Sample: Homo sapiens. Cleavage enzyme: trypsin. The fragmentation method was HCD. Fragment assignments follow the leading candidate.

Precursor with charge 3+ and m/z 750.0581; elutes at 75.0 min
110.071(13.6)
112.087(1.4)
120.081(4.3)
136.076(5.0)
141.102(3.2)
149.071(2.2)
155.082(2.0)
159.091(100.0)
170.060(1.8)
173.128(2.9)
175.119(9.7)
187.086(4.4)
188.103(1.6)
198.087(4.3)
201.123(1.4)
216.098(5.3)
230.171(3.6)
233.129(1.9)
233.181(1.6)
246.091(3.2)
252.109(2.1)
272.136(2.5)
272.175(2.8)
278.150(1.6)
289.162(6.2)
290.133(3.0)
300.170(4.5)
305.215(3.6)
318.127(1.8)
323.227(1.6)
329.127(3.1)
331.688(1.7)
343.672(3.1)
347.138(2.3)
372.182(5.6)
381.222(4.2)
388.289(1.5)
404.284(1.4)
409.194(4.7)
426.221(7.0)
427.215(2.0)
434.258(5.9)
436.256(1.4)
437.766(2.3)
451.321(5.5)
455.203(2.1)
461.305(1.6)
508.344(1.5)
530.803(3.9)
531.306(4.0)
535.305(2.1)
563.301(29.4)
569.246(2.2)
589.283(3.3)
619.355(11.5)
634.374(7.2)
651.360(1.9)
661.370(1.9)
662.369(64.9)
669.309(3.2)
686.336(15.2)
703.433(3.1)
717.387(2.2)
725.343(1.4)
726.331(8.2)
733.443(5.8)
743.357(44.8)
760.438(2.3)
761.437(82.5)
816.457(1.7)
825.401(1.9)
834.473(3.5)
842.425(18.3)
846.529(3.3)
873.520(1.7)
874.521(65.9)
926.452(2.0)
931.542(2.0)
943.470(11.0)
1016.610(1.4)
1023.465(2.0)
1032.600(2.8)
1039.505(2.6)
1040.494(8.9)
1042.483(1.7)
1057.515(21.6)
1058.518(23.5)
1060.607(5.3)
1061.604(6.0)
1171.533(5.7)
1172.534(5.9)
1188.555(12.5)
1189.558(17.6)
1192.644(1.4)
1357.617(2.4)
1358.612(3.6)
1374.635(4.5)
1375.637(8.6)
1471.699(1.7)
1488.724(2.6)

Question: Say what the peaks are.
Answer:
y_1 +R	175.119
y_2 +N	289.162
y_3 +H	426.221
y_4 +Y	589.283
y_5 +P	686.336
y_5^2	343.672
y_6 +G	743.357
y_6^2	372.182
y_7 +V	842.425
y_8 +T	943.470
y_9 +N	1057.515
y_10 +M	1188.555
y_11 +W	1374.635
b_1 +(+304.21)-E	434.258
b_2 +E	563.301
b_3 +V	662.369
b_4 +V	761.437
b_5 +L	874.521
b_6 +W	1060.607
y_2-NH3	272.136
y_3-NH3	409.194
y_5-NH3	669.309
y_6-NH3	726.331
y_7-NH3	825.401
y_8-NH3	926.452
y_9-H2O	1039.505
y_9-NH3	1040.494
y_10-NH3	1171.533
y_11-NH3	1357.617
a_2	535.305
a_3	634.374
a_4	733.443
a_5	846.529
a_6	1032.600
int GP	155.082
int TV-CO	173.128
int NT-CO	188.103
int NT-H2O	198.087
int TV	201.123
int NT	216.098
int MN	246.091
int HN	252.109
int LW-CO	272.175
int WM-CO	290.133
int LW	300.170
int WM	318.127
int MNT-H2O	329.127
int MNT	347.138
int GPYH	455.203
H immonium	110.071
R-NH3 immonium	112.087
Y immonium	136.076
W immonium	159.091
whole tag	305.215
y_9 13C	1058.518
b_6 13C	1061.604
y_10-NH3 13C	1172.534
y_10 13C	1189.558
y_11-NH3 13C	1358.612

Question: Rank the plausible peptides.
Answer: (+304.21)-EEVVLWMNTVGPYHNR (very strong)

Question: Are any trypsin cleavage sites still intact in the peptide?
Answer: Count: 0.

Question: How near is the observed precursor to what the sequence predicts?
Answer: The error is +4.2 ppm relative to the theoretical m/z of 750.0550.

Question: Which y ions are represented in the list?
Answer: y1, y2, y3, y4, y5, y6, y7, y8, y9, y10 and y11.

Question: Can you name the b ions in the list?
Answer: b1, b2, b3, b4, b5 and b6.